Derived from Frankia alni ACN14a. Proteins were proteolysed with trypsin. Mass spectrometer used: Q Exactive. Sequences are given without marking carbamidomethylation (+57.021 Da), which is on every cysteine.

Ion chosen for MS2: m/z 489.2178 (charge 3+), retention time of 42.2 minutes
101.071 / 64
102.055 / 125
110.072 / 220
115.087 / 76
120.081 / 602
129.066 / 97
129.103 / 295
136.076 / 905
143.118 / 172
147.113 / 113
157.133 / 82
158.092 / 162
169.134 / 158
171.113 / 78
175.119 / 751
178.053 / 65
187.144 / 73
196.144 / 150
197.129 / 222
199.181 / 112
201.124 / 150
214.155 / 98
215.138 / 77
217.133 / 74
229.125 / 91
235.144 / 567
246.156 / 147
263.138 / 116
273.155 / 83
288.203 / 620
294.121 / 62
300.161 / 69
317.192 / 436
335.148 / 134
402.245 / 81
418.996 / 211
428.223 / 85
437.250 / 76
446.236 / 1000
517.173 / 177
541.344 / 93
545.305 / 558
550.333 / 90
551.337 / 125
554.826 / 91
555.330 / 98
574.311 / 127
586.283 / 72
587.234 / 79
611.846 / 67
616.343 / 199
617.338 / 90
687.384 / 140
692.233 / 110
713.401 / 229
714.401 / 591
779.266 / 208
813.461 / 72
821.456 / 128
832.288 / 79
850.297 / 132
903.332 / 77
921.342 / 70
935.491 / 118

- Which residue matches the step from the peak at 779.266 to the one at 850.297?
  Gap of 71.031 observed, consistent with residue mass 71.037 for alanine (A).

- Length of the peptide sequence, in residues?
  Its length is 14 residues.

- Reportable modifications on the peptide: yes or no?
  Modifications to report: none.

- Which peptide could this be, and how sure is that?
  SPGDCFDAAVEAAR
Confidence: 0.99

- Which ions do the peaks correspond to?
  * 175.119 = y1
* 246.156 = y2
* 317.192 = y3
* 446.236 = y4
* 545.305 = y5
* 273.155 = y5²⁺
* 616.343 = y6
* 687.384 = y7
* 517.173 = b5
* 779.266 = b7
* 850.297 = b8
* 921.342 = b9
* 158.092 = y1-NH3
* 428.223 = y4-H2O
* 832.288 = b8-H2O
* 903.332 = b9-H2O
* 692.233 = PGDCFD internal
* 102.055 = imm. E
* 120.081 = imm. F

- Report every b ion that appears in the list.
  b5, b7, b8 and b9.